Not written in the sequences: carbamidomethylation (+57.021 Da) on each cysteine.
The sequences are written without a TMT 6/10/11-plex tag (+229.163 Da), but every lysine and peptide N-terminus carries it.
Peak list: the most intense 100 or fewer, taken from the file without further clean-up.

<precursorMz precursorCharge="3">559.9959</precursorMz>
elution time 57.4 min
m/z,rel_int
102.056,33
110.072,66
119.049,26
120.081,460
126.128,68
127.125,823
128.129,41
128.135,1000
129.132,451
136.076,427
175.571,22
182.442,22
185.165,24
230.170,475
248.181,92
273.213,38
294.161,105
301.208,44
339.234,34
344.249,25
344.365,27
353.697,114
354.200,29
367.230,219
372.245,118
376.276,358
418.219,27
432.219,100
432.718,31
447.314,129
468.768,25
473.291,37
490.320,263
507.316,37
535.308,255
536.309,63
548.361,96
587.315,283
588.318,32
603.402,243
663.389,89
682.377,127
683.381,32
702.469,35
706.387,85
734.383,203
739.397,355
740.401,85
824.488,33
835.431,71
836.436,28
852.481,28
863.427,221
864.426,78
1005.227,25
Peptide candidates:
- HYGFEIVLNK (high)
Mods: only the fixed ones; Chemical formula: C74[13C]8H126N16[15N]2O19; Monoisotopic mass: 1676.9656 Da; Mass error: +0.2 ppm; Share of listed intensity explained: 76%; Cleavages seen: 8 of 9; Protein match: phosphoethanolamine N-methyltransferase (pmt, A0A8M9QB56); Species: Danio rerio; Neutral mass: 1676.966 Da
Assignments:
- reporter ion, 128.135
- reporter ion, 127.125
- whole tag, 230.170
- imm(F), 120.081
- reporter ion, 129.132
- imm(Y), 136.076
- y1+, 376.276
- b3+, 587.315
- y2+, 490.320
- y3+, 603.402
- b5+, 863.427
- b1+, 367.230
- b4+, 734.383
- b3++, 294.161
- b5++, 432.219
- a4+, 706.387
- b5+ isotope, 864.426
- a5+, 835.431
- reporter ion, 126.128
- imm(H), 110.072
- reporter ion, 128.129
- y2-NH3+, 473.291
- y4+, 702.469
- a1+, 339.234
- imm(E), 102.056
- b3+ isotope, 588.318
- b5++ isotope, 432.718
- a5+ isotope, 836.436
Looks chimeric with: AAYFGIYDTAK (3+, m/z 559.98): b2+ 372.245, y2+ 447.314, b3+ 535.308, y3+ 548.361, y4+ 663.389, b4+ 682.377, b5+ 739.397, b6+ 852.481

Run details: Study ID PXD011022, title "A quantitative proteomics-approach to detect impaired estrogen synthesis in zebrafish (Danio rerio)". The sample was obtained from Danio rerio. The sample: material: liver; time: 21 days exposure. The proteins underwent trypsin digestion. Measurements were performed with Q Exactive as the instrument.